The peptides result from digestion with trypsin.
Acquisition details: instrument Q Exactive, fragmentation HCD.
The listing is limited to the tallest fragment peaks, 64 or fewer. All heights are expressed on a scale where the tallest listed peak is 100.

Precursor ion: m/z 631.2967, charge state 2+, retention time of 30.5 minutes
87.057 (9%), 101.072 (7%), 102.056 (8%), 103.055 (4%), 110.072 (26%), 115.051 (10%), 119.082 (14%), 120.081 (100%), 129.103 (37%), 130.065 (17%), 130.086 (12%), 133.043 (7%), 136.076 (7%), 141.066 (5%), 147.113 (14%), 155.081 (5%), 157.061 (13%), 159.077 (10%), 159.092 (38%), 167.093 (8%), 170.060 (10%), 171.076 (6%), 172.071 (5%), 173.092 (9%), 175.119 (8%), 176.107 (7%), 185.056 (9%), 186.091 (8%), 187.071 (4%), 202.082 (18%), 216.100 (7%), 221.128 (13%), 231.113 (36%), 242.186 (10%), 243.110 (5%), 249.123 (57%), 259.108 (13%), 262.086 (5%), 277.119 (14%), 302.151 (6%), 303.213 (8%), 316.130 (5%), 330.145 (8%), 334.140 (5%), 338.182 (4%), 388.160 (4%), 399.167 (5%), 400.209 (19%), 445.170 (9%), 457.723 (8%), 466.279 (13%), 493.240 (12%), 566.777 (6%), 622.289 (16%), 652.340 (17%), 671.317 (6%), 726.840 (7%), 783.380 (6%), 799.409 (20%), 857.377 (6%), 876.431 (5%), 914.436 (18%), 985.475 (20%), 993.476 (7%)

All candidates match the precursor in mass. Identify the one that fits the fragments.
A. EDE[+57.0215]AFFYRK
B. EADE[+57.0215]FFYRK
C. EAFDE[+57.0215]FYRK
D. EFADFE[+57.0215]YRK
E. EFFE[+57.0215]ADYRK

Answer: D, EFADFE[+57.0215]YRK. Matched b and y ion counts: 4 for A, 4 for B, 8 for C, 12 for D and 8 for E.

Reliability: 90%
Peak assignments: y1 (147.113) | y2 (303.213) | y3 (466.279) | y4 (652.340) | y5 (799.409) | y5(2+) (400.209) | y6 (914.436) | y6(2+) (457.723) | y7 (985.475) | y7(2+) (493.240) | y8(2+) (566.777) | b2 (277.119) | y1-H2O (129.103) | y1-NH3 (130.086) | b2-H2O (259.108) | b3-H2O (330.145) | b4-H2O (445.170) | a1 (102.056) | a2 (249.123) | parent-H2O(2+) (622.289) | AD-CO internal (159.077) | AD internal (187.071) | FE[+57.0215]-H2O internal (316.130) | FE[+57.0215] internal (334.140) | imm. F (120.081) | imm. Y (136.076)